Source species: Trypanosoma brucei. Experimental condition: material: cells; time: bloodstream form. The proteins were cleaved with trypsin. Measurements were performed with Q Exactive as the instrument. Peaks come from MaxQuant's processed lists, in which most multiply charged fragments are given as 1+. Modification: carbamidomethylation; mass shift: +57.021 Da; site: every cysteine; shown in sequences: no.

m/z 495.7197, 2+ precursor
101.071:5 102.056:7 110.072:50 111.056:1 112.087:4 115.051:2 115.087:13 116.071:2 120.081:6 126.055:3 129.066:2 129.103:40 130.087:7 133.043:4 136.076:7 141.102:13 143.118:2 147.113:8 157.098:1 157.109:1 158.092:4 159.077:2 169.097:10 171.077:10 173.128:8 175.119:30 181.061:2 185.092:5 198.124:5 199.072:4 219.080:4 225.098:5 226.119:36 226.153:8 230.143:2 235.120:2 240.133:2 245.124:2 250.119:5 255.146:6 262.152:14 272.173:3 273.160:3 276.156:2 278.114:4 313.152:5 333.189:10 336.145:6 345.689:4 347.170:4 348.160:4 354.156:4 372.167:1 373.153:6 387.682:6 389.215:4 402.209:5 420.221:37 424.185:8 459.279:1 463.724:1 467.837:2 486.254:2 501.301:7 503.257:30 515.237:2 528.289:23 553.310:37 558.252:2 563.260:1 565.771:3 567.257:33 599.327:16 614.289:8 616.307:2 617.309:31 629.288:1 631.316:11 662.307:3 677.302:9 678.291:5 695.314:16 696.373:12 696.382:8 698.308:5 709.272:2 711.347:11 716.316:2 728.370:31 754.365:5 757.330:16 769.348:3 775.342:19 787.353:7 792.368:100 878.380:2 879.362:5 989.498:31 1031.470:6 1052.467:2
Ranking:
#1 [-17.0265]-QSPQM[+15.9949]SASR 99%
PTMs: cyclisation to pyroglutamate on the N-terminus and oxidation on M5; Chemical formula: C38H63N13O16S; Calculated mass: 989.4236 Da; Mass error: +1.2 ppm; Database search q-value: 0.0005; From protein: Metacaspase (Tb11.02.0730, Q386I9); Taxon: Trypanosoma brucei; Precursor neutral mass: 989.425 Da; Stretches of unproven order: Q1-S2
Peak assignments: 175.119 y1, 262.152 y2, 333.189 y3, 420.221 y4, 567.257 y5, 695.314 y6, 348.160 y6²⁺, 792.368 y7, 199.072 b2, 424.185 b4, 157.109 y1-H2O, 158.092 y1-NH3, 245.124 y2-NH3, 402.209 y4-H2O, 503.257 y5-CH4SO, 631.316 y6-CH4SO, 677.302 y6-H2O, 678.291 y6-NH3, 728.370 y7-CH4SO, 775.342 y7-NH3, 387.682 y7-H2O²⁺, 181.061 b2-H2O, 278.114 b3-H2O, 171.077 a2, 463.724 precursor-CH4SO²⁺, 313.152 internal SPQ, 373.153 internal PQM[+15.9949], 101.071 Q immonium, 112.087 R-NH3 immonium